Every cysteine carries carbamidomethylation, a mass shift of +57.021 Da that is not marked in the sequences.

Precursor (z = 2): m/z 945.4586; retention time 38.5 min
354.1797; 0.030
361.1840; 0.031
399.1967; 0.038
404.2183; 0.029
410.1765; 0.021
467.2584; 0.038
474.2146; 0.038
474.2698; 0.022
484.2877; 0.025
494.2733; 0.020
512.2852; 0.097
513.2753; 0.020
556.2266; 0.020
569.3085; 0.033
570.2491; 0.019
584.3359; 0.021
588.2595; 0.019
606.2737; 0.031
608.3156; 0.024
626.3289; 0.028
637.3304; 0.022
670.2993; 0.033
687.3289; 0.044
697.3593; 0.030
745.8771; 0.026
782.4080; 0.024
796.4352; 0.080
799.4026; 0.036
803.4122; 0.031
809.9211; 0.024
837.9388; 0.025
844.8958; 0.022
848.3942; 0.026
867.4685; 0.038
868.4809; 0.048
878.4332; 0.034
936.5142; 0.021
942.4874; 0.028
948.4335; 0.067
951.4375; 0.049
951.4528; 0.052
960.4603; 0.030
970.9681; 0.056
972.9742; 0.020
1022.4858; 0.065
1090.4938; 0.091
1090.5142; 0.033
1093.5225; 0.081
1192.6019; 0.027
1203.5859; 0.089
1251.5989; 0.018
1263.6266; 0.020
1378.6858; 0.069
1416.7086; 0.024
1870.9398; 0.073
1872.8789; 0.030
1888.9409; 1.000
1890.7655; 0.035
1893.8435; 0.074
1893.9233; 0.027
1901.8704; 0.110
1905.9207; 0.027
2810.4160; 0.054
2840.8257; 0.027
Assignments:
| m/z | ion |
|---|---|
| 404.22 | y4 |
| 606.27 | y6 |
| 948.43 | y9 |
| 1090.49 | y11 |
| 1203.59 | y12 |
| 1416.71 | y14 |
| 474.21 | b5 |
| 588.26 | b6 |
| 687.33 | b7 |
| 942.49 | b10 |
| 570.25 | b6-H2O |
| 670.30 | b7-NH3 |
| 782.41 | b8-H2O |
Best match: SESGLNVIAANDLSDGAEK (highly likely)
Error: +0.7 ppm
Explained intensity: 16%
Organism: Caulobacter vibrioides
Peptide ends: one end was not made by the enzyme
Stretches of unproven order: S1-L5, N11-L13, S14-D15, G16-K19

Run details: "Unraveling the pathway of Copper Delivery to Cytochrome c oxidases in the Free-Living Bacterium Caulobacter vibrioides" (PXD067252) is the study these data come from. The specimen is from Caulobacter vibrioides NA1000. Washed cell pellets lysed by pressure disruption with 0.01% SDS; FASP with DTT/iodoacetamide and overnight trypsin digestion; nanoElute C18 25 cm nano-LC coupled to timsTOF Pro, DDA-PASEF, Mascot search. Experimental condition: strain: NA1000; material: whole cells. Digestion protease: trypsin. Run on timsTOF Pro.